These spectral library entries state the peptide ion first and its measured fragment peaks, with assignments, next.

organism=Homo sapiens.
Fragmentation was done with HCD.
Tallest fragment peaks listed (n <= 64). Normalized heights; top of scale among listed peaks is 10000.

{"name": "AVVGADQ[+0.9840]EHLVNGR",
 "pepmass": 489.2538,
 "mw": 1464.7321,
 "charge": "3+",
 "peak_list": [[110.07, 738, "imm H"], [120.08, 1320], [129.10, 2061, "int. VG-28"], [130.09, 992], [143.08, 374], [143.12, 7784, "a(2)"], [147.11, 2498], [157.10, 1803, "int. VG"], [159.08, 298], [171.11, 4091, "b(2)"], [173.13, 261], [175.12, 909, "y(1)"], [183.15, 335], [185.09, 930], [191.09, 352], [201.12, 335], [219.15, 328], [232.14, 962, "y(2)"], [244.09, 863, "int. GAD"], [245.08, 325, "int. DQ[+0.9840]"], [272.97, 1450], [346.18, 1940, "y(3)"], [348.20, 1057, "y(6)^2+"], [416.29, 309], [420.21, 1934], [445.25, 2831, "y(4)"], [449.22, 598], [468.24, 879, "y(8)-18^2+"], [477.25, 360, "y(8)^2+"], [480.27, 323], [524.75, 3840], [534.27, 277], [534.76, 2423, "y(9)^2+"], [552.96, 968], [558.34, 3023, "y(5)"], [562.27, 1665], [570.28, 1812, "y(10)^2+"], [581.29, 4101], [589.79, 834, "y(11)-18^2+"], [598.29, 1289], [598.79, 10000, "y(11)^2+"], [602.30, 285], [611.23, 263], [625.29, 672], [629.82, 740], [639.23, 302], [639.32, 366, "y(12)-18^2+"], [639.81, 1267, "y(12)-17^2+"], [647.83, 928], [648.32, 7311, "y(12)^2+"], [675.36, 705], [695.40, 3038, "y(6)"], [732.37, 3466], [738.31, 289], [752.32, 571], [757.34, 741], [803.44, 1881], [823.41, 269], [824.43, 1619], [831.44, 2339], [851.40, 646], [953.50, 317], [1069.52, 329], [1196.57, 263, "y(11)"]]}
Match confidence: very strong, 99%

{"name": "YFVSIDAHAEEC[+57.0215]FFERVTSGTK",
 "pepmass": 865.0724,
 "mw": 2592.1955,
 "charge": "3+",
 "peak_list": [[120.08, 1943, "imm F"], [129.10, 1708, "y(1)-18"], [130.09, 765, "y(1)-17"], [136.08, 6040, "imm Y"], [147.11, 942, "y(1)"], [159.09, 473], [173.13, 872, "int. SI-28"], [175.12, 890], [181.11, 470, "int. AH-28"], [187.11, 440, "int. VS"], [201.12, 600, "int. SI"], [209.10, 1299, "int. AH"], [219.15, 609, "int. FV-28"], [247.14, 678, "int. FV"], [248.16, 491, "y(2)"], [270.14, 1200], [283.14, 10000, "a(2)"], [305.18, 504, "y(3)"], [311.14, 6079, "b(2)"], [316.15, 536, "int. SID"], [316.17, 520, "int. FVS-18"], [324.13, 1027, "int. DAH"], [334.18, 562, "int. FVS"], [392.21, 591, "y(4)"], [395.17, 537, "int. DAHA"], [410.21, 529, "b(3)"], [417.21, 895], [479.23, 814, "b(4)-18"], [493.26, 543, "y(5)"], [496.25, 804], [497.24, 441, "b(4)"], [524.25, 711], [595.28, 633], [728.67, 704, "y(19)^3+"], [731.35, 475], [748.43, 850, "y(7)"], [761.70, 491, "y(20)^3+"], [796.84, 430], [830.89, 933, "y(14)^2+"], [831.39, 1053, "y(14)^2+ 13C"], [832.46, 632], [832.95, 1908], [877.48, 546, "y(8)"], [890.91, 626], [899.41, 1550, "y(15)^2+"], [899.92, 2228, "y(15)^2+ 13C"], [925.93, 692, "y(16)-18^2+"], [934.93, 2168, "y(16)^2+"], [983.95, 587], [992.45, 1709, "y(17)^2+"], [1024.54, 568, "y(9)"], [1049.00, 484, "y(18)^2+"], [1084.00, 438, "y(19)-17^2+"], [1092.50, 2465, "y(19)^2+"], [1118.59, 418], [1133.54, 752], [1142.04, 1373, "y(20)^2+"], [1331.64, 842, "y(11)"], [1460.68, 770, "y(12)"], [1461.69, 917, "y(12) 13C"], [1532.68, 530], [1571.72, 499, "y(13)-18"], [1589.72, 1581, "y(13)"], [1660.76, 1818, "y(14)"]]}
Match confidence: very strong, 99%

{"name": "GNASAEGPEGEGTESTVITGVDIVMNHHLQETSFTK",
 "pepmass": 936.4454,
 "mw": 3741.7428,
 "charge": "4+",
 "peak_list": [[172.07, 558, "b(2)"], [243.11, 937, "b(3)"], [330.14, 812, "b(4)"], [366.14, 721], [383.17, 882, "b(5)-18"], [401.18, 1075, "b(5)"], [495.18, 707], [512.21, 841, "b(6)-18"], [513.20, 1748, "b(6)-17"], [530.22, 2498, "b(6)"], [569.23, 562, "b(7)-18"], [570.22, 1051, "b(7)-17"], [587.24, 963, "b(7)"], [634.76, 525], [643.76, 1116], [686.34, 671, "y(18)^3+"], [719.79, 1038], [724.04, 1015, "y(19)^3+"], [728.80, 1492], [778.33, 3176], [778.83, 3349], [786.39, 689, "y(13)^2+"], [813.33, 640, "b(9)"], [842.93, 529, "y(14)^2+"], [843.89, 760], [876.18, 755], [876.43, 705], [893.94, 922], [894.19, 687], [894.41, 1017], [900.45, 1820, "y(15)^2+"], [915.80, 688], [927.69, 1517], [927.94, 1044], [932.19, 3433, "precursor-17^4+"], [932.44, 2063, "precursor-17^4+ 13C"], [932.93, 643], [949.98, 1163, "y(16)^2+"], [977.82, 1094], [978.49, 6118, "y(17)^2+"], [999.41, 577, "b(11)"], [1029.02, 6298, "y(18)^2+"], [1047.17, 735], [1052.85, 3149, "y(29)^3+"], [1066.18, 727], [1071.85, 4031, "y(30)^3+"], [1072.19, 9489, "y(30)^3+ 13C"], [1085.56, 6630, "y(19)^2+"], [1086.06, 10000, "y(19)^2+ 13C"], [1109.21, 810], [1109.53, 670], [1114.88, 1268, "y(31)^3+"], [1115.20, 4912], [1135.09, 1226, "y(20)^2+"], [1135.59, 2897, "y(20)^2+ 13C"], [1138.55, 511, "y(32)^3+"], [1138.88, 1979, "y(32)^3+ 13C"], [1185.62, 788, "y(21)^2+"], [1229.14, 1044, "y(22)^2+"], [1229.63, 1137], [1373.19, 816], [1456.60, 687, "b(16)-18"], [1457.59, 821, "b(16)-18 13C"], [1573.67, 706, "b(17)"]]}
Match confidence: very strong, 99%

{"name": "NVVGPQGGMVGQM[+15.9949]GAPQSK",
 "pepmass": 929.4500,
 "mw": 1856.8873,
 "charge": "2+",
 "peak_list": [[115.09, 238], [127.09, 301], [169.10, 236, "int. AP"], [186.13, 3723, "a(2)"], [214.10, 292], [214.12, 5337, "b(2)"], [226.12, 1561, "int. PQ"], [234.15, 1602, "y(2)"], [283.14, 654, "int. GPQ"], [295.18, 295, "b(3)-18"], [313.15, 503, "int. PQS"], [313.19, 2206, "b(3)"], [340.16, 276, "int. GPQG"], [370.21, 342, "b(4)"], [441.25, 316, "y(4)-18"], [459.26, 10000, "y(4)"], [528.23, 517], [530.30, 605, "y(5)"], [587.32, 1377, "y(6)"], [595.32, 300, "b(6)"], [599.30, 280], [627.30, 1069], [635.32, 246, "b(7)-17"], [712.86, 748, "y(15)-64^2+"], [726.37, 641], [734.35, 829, "y(7)"], [736.34, 245, "y(15)-17^2+"], [741.36, 955, "y(16)-64^2+"], [744.85, 3364, "y(15)^2+"], [764.86, 282, "y(16)-17^2+"], [765.35, 607], [773.37, 4329, "y(16)^2+"], [791.40, 335], [814.90, 525], [822.90, 2568, "y(17)^2+"], [840.40, 301, "b(9)"], [848.41, 283], [855.44, 960, "y(9)-64"], [862.41, 327, "y(8)"], [884.49, 2358], [908.45, 2069], [910.45, 813], [919.44, 4087, "y(9)"], [939.48, 473, "b(10)"], [954.51, 644, "y(10)-64"], [960.39, 223], [976.35, 1525], [1018.51, 1937, "y(10)"], [1030.45, 275], [1087.48, 848], [1142.57, 230, "y(12)-64"], [1149.55, 610, "y(11)"], [1186.53, 497], [1199.60, 716, "y(13)-64"], [1206.56, 1218, "y(12)"], [1263.59, 2976, "y(13)"], [1399.65, 807, "b(15)"], [1400.67, 278], [1424.69, 271], [1481.72, 859, "y(16)-64"], [1488.72, 1483, "y(15)"], [1489.69, 779], [1545.73, 3098, "y(16)"], [1644.81, 228, "y(17)"]]}
Match confidence: very strong, 99%

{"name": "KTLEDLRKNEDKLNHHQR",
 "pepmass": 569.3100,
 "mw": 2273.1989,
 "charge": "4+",
 "peak_list": [[129.10, 4442], [130.09, 283], [143.08, 270], [147.11, 295], [175.12, 456, "y(1)"], [186.12, 301], [187.14, 966, "int. TL-28"], [215.14, 300, "int. TL"], [230.15, 261, "b(2)"], [289.15, 824, "y(4)^2+"], [303.18, 729, "y(2)"], [346.17, 370, "y(5)^2+"], [436.22, 304], [440.24, 1579, "y(3)"], [441.24, 255], [443.26, 316], [466.76, 2482, "y(7)^2+"], [507.26, 944], [548.29, 263], [548.53, 416], [548.78, 656], [552.54, 1096], [552.79, 1312], [553.04, 1759], [557.64, 1461], [558.30, 411], [560.55, 282], [560.79, 1092], [560.97, 344], [561.05, 1170], [563.31, 10000, "y(13)^3+"], [565.05, 7408, "precursor-17^4+"], [565.30, 7041, "precursor-17^4+ 13C"], [577.30, 1335, "y(4)"], [587.31, 2592, "b(5)"], [601.99, 417], [620.03, 351], [620.27, 390], [620.78, 650], [621.34, 282], [625.35, 277], [644.67, 1481, "y(15)^3+"], [671.86, 819, "b(11)^2+"], [672.35, 326], [675.31, 385], [676.36, 267], [682.36, 4230, "y(16)^3+"], [687.36, 385], [687.71, 312], [688.67, 276], [691.02, 278], [691.34, 1223, "y(5)"], [693.69, 377], [695.02, 258], [710.03, 824], [710.37, 2292], [714.38, 325], [716.04, 8524, "y(17)^3+"], [719.38, 989], [719.71, 1130], [728.39, 337], [804.43, 316, "y(6)"], [966.49, 766, "y(15)^2+"], [1215.66, 280]]}
Match confidence: very strong, 99%